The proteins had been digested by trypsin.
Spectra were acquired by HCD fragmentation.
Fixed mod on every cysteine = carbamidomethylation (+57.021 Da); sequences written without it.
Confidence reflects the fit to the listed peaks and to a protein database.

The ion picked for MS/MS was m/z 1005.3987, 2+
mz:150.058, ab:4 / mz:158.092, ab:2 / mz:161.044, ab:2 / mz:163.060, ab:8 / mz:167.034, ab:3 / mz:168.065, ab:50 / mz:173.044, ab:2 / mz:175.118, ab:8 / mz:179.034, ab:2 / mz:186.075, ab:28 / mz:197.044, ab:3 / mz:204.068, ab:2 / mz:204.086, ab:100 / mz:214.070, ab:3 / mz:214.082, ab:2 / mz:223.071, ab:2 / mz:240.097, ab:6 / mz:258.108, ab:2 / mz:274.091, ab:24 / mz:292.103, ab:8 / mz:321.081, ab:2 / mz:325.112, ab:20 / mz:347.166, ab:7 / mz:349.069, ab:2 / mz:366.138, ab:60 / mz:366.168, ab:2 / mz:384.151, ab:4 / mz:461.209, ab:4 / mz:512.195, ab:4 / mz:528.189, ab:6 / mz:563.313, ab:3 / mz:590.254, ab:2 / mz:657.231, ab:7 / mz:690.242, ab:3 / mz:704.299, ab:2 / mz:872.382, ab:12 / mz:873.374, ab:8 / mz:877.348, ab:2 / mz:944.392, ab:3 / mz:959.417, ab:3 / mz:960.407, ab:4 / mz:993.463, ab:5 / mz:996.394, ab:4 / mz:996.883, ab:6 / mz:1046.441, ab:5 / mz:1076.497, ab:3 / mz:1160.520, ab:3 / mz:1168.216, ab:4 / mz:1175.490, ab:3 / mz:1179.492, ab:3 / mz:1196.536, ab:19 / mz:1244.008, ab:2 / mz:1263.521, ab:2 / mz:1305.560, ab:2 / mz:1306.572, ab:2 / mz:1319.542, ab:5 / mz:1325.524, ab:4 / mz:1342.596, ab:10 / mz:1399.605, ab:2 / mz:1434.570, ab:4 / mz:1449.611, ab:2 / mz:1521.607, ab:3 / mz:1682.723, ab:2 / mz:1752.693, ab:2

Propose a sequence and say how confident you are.
EQSGSSN(+0.98)GSESSPANENGDR
Chance of being right: 99%

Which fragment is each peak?
mz,ion
175.118,y(1)
347.166,y(3)
461.209,y(4)
590.254,y(5)
704.299,y(6)
872.382,y(8)
959.417,y(9)
1046.441,y(10)
1175.490,y(11)
1319.542,y(13)
1434.570,y(14)
1521.607,y(15)
1752.693,y(18)
258.108,b(2)
158.092,y(1)-NH3
240.097,b(2)-H2O
384.151,b(4)-H2O
996.394,precursor-H2O++
996.883,precursor-NH3++

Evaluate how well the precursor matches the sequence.
The m/z should be 1005.3994 in theory, so the error is -0.7 ppm.

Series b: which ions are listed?
b2.

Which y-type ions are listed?
y1, y3, y4, y5, y6, y8, y9, y10, y11, y13, y14, y15 and y18.